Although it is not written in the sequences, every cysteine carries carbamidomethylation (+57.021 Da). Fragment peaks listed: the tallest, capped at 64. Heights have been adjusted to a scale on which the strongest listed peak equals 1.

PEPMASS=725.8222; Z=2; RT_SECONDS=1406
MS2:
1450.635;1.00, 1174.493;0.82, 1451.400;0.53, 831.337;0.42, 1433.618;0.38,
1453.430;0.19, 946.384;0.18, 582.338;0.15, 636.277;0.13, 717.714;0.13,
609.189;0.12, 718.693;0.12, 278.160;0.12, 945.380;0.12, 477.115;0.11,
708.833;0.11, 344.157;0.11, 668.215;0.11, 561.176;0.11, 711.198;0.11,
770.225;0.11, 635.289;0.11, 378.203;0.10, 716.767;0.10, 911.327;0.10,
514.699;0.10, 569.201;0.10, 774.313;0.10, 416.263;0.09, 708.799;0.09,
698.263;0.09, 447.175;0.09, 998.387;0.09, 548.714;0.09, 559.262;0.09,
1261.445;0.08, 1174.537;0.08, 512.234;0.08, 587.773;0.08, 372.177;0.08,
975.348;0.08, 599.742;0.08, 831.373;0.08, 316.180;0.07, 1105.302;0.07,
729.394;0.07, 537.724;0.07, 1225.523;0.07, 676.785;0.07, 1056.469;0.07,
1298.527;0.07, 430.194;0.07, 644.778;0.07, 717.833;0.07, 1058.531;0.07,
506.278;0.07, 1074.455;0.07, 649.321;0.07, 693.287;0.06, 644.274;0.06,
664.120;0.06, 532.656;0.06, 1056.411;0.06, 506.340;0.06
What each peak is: 416.263 is y3 +QLR, 774.313 is y5 +DY[Phospho], 831.337 is y6 +G, 945.380 is y7 +N, 1174.493 is y9 +TQ, 378.203 is b3 +YIT, 1056.411 is y8-NH3, 635.289 is y10-H2O 2+, 1450.635 is precursor, 344.157 is int(TQN)
Assignment: YITQNGDY[Phospho]QLR, secure, 99%
Elemental formula: C60H92N17O23P; Explained intensity: 34%; Species: Homo sapiens; Measured neutral mass: 1449.630 Da; Order not shown by the fragments: Y1-I2, D7-Y8, Q9-R11

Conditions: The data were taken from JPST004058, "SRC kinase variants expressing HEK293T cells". The sample was prepared from Homo sapiens. HEK293T cells expressing GFP-fused SRC kinase domain variants were compared with GFP-only control cells. Phosphopeptides were enriched and analysed by phosphoproteomics to study the effects of the variants. The sample: strain: HEK293T; material: cell lysate; extract: TiO2 phosphopeptide enrichment. Peptides were produced with trypsin as the protease.